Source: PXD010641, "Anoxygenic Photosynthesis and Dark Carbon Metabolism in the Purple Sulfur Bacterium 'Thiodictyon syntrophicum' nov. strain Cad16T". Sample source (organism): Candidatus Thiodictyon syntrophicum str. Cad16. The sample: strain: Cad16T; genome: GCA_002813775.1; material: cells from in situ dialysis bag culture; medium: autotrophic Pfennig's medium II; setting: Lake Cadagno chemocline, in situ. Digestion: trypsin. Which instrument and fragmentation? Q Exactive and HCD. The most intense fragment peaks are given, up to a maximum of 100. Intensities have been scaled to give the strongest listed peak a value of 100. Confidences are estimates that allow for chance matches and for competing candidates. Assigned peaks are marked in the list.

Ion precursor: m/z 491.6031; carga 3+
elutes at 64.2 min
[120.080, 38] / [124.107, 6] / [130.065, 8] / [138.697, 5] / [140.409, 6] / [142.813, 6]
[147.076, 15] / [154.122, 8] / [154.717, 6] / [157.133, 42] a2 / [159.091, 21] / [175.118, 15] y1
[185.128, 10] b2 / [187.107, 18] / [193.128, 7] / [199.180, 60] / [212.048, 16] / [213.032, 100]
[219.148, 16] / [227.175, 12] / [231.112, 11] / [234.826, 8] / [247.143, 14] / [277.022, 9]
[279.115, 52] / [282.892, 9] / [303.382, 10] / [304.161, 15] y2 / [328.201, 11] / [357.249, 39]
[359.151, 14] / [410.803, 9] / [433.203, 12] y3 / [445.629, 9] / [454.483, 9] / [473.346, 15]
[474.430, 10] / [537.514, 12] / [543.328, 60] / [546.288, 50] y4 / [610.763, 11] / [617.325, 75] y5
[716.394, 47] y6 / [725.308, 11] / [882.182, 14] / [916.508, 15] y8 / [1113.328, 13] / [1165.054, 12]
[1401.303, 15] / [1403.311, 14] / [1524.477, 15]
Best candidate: ALGSEVTVVALEER
Probability correct: 0.99
Modifications: none; Formula: C63H109N17O23; Share of listed intensity explained: 27%; Bonds covered: 8 of 13; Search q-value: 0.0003; Protein: Glutathione-disulfide reductase (THSYN_16980, A0A2K8UA64); Position in protein: 187-200; Protein's organism: Candidatus Thiodictyon; Precursor neutral mass: 1471.787 Da; Residues whose order the peaks leave open: A1-L2, G3-V6, T7-V8